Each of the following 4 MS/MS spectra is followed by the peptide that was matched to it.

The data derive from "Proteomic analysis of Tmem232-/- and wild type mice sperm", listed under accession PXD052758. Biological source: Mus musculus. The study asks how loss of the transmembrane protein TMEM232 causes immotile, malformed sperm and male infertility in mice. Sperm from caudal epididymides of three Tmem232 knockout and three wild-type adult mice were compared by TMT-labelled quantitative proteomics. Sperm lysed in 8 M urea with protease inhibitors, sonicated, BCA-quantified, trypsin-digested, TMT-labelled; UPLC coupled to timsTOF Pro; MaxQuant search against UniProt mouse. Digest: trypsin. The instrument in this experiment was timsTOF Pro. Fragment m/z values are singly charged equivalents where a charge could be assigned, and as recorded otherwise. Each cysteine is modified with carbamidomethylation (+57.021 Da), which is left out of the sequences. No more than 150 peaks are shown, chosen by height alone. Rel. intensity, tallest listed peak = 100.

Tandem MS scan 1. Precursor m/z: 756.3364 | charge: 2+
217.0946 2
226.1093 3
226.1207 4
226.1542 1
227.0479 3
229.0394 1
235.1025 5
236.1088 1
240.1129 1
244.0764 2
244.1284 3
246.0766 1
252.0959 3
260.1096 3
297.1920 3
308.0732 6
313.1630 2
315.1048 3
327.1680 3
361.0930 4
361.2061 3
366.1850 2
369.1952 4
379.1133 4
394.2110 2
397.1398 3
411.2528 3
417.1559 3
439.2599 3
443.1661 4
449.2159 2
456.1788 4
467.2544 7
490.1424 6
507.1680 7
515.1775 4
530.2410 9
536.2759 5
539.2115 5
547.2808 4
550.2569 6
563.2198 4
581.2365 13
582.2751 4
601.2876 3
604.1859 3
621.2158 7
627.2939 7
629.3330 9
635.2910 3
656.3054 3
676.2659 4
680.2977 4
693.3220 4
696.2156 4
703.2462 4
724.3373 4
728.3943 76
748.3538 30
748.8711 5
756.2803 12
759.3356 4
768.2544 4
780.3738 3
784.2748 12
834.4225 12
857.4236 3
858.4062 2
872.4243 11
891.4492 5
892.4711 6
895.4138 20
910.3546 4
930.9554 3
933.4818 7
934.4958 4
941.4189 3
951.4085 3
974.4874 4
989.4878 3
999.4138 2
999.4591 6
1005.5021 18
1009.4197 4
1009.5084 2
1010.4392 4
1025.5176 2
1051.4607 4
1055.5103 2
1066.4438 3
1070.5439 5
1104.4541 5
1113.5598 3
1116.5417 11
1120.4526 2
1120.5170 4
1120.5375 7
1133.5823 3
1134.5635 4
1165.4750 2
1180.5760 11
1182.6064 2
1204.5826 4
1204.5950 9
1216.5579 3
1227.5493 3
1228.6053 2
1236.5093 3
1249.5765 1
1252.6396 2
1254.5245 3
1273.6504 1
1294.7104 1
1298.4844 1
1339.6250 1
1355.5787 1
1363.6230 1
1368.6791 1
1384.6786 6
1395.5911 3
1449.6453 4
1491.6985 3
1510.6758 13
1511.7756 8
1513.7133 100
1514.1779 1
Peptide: CM[+15.9949]AQNYPGVNVDK
Conf.: near certain, 99%
Runners-up: nothing close
Mods: oxidation on M2
Molecular formula: C62H98N18O22S2
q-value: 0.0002
Organism: Mus musculus
Observed mass: 1510.658 Da
Residues the ladder does not order: C1-M2, P7-N10, V11-K13
Peaks accounted for: b2-CH4SO 244.0764 | y2-H2O 244.1284 | b2 308.0732 | y3 361.2061 | b3 379.1133 | b4-NH3 490.1424 | b4 507.1680 | b5-NH3 604.1859 | b5 621.2158 | p-CH4SO 2+ 724.3373 | y7 728.3943 | a6 756.2803 | b6 784.2748 | y8 891.4492 | y9 1005.5021 | y10-NH3 1116.5417 | y11 1204.5950

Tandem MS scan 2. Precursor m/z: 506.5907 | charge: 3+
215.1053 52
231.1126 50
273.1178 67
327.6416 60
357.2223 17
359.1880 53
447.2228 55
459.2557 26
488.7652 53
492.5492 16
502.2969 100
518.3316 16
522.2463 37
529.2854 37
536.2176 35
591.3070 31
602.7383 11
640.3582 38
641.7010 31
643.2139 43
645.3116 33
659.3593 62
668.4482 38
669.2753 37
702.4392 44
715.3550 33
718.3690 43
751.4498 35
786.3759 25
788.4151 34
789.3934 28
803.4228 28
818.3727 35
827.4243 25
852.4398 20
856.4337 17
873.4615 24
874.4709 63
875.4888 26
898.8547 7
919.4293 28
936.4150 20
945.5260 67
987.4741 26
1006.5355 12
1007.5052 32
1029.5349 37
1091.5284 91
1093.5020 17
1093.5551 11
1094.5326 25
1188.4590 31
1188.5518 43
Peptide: MVVPSMAYHVIDR
Conf.: very likely, 90%
Runners-up: nothing close
Mods: none
Molecular formula: C67H108N18O18S2
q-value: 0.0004
Organism: Mus musculus
Observed mass: 1516.750 Da
Residues the ladder does not order: M1-V2, V3-P4, S5-M6, A7-H9, V10-R13
Peaks accounted for: b2 231.1126 | y2-NH3 273.1178 | y4 502.2969 | b6 645.3116 | y7-NH3 856.4337 | y7 873.4615 | y8-NH3 987.4741 | y9 1091.5284

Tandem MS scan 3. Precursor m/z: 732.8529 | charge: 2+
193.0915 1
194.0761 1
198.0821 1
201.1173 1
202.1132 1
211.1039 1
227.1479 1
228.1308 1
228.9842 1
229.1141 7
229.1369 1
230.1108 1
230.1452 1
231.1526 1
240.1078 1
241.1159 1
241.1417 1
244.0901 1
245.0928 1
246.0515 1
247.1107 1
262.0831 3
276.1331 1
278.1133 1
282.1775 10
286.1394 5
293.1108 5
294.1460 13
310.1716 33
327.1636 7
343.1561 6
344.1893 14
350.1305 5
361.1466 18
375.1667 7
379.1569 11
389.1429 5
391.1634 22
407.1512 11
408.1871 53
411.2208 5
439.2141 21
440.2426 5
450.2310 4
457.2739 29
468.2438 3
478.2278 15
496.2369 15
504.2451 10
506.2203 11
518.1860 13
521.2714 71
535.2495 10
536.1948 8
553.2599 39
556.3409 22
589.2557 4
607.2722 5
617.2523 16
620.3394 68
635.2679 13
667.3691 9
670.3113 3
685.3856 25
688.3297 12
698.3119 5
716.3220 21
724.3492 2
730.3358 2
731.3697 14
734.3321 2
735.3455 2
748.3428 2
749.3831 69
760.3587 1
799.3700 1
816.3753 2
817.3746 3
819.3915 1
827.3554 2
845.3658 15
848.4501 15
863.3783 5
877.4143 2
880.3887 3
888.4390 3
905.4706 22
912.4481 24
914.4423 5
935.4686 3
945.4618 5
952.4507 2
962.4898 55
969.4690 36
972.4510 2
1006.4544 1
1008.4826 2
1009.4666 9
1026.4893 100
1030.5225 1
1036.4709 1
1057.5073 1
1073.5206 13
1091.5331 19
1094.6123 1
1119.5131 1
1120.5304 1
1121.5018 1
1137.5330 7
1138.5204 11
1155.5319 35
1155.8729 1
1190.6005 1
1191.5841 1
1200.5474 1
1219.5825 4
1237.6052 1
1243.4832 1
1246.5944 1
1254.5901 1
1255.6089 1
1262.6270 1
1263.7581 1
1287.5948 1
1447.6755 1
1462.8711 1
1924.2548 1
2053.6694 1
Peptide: [-17.0265]-QVVEGGYEVLNM[+15.9949]K
Conf.: near certain, 99%
Runners-up: nothing close
Mods: cyclisation to pyroglutamate on the N-terminus and oxidation on M12
Molecular formula: C64H101N15O22S
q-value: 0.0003
Organism: Mus musculus
Observed mass: 1463.691 Da
Residues the ladder does not order: Q1-V2, M12-K13
Peaks accounted for: b2 211.1039 | int LN 228.1308 | int EGG 244.0901 | int NM[+15.9949] 262.0831 | int GGY 278.1133 | a3 282.1775 | int VEG 286.1394 | int YE 293.1108 | y2 294.1460 | b3 310.1716 | y3-CH4SO 344.1893 | int GYE 350.1305 | int LNM[+15.9949] 375.1667 | y3-NH3 391.1634 | int EGGY 407.1512 | y3 408.1871 | a4 411.2208 | b4 439.2141 | y4-CH4SO 457.2739 | a5 468.2438 | b5-H2O 478.2278 | b5 496.2369 | y4-NH3 504.2451 | y4 521.2714 | b6-H2O 535.2495 | b6 553.2599 | y5-CH4SO 556.3409 | y5 620.3394 | y6-CH4SO 685.3856 | a7 688.3297 | b7-H2O 698.3119 | b7 716.3220 | p-NH3 2+ 724.3492 | y6 749.3831 | b8-H2O 827.3554 | b8 845.3658 | y7-CH4SO 848.4501 | y8-CH4SO 905.4706 | y7 912.4481 | y8-NH3 952.4507 | y9-CH4SO 962.4898 | y8 969.4690 | y9-H2O 1008.4826 | y9-NH3 1009.4666 | y9 1026.4893 | b10 1057.5073 | y10-CH4SO 1091.5331 | y10-H2O 1137.5330 | y10-NH3 1138.5204 | y10 1155.5319 | y11-CH4SO 1190.6005 | y11 1254.5901

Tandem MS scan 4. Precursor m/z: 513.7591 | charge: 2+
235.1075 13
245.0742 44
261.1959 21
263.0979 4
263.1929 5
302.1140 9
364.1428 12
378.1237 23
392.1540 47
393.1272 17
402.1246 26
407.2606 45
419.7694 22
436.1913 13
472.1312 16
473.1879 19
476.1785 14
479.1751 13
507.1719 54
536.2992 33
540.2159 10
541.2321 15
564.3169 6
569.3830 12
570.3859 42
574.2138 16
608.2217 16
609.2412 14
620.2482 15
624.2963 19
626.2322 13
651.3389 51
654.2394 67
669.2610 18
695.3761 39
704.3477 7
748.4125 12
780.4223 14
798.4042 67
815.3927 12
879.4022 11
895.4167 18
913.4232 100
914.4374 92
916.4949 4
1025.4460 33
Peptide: IDFDEFLK
Conf.: very likely, 90%
Runners-up: nothing close
Mods: none
Molecular formula: C49H71N9O15
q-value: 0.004
Organism: Mus musculus
Observed mass: 1025.504 Da
Residues the ladder does not order: F6-K8
Peaks accounted for: int DFD 378.1237 | y3 407.2606 | y4 536.2992 | b5 620.2482 | y5 651.3389 | y6 798.4042 | y7-H2O 895.4167 | y7 913.4232